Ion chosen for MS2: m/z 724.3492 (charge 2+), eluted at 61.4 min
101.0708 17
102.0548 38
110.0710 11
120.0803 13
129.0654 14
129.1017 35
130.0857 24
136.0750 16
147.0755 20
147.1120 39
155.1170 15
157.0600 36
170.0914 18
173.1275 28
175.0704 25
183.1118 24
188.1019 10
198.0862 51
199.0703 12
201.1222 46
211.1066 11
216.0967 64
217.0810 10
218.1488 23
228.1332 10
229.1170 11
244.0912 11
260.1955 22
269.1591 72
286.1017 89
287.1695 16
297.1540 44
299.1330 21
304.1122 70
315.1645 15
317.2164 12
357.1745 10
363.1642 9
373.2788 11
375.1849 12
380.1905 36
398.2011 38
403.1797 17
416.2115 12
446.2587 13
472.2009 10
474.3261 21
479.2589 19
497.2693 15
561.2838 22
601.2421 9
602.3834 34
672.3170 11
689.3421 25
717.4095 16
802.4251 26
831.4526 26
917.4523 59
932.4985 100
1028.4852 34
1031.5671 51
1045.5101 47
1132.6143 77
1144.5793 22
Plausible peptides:
1. SSEVQDLQDEVAK (0.99)
PTMs: none
Formula: C59H98N16O26
Theoretical neutral mass: 1446.6838 Da
Mass error: +0.0 ppm
Share of listed intensity explained: 44%
Residues whose order the peaks leave open: none
Fragment ions: 147.1120: y1, 218.1488: y2, 317.2164: y3, 446.2587: y4, 561.2838: y5, 689.3421: y6, 802.4251: y7, 917.4523: y8, 1045.5101: y9, 1144.5793: y10, 175.0704: b2, 304.1122: b3, 403.1797: b4, 129.1017: y1-H2O, 130.0857: y1-NH3, 201.1222: y2-NH3, 672.3170: y6-NH3, 1028.4852: y9-NH3, 157.0600: b2-H2O, 286.1017: b3-H2O, 147.0755: a2, 375.1849: a4, 357.1745: internal-EVQ, 472.2009: internal-EVQD, 101.0708: Imm-Q, 102.0548: Imm-E
Probably co-isolated: GGTVTVTNDGATILK, charge 2, m/z 723.89; its peaks: 216.0967: b3, 260.1955: y2, 315.1645: b4, 373.2788: y3, 416.2115: b5, 474.3261: y4, 602.3834: y6, 717.4095: y7, 831.4526: y8, 932.4985: y9, 1031.5671: y10, 1132.6143: y11

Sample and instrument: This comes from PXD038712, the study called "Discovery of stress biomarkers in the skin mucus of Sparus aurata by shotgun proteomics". Taxonomy: Sparus aurata. The sample: material: skin mucus; treatment: hypoxia. Enzymatic digestion was performed using trypsin. MS used: Q Exactive.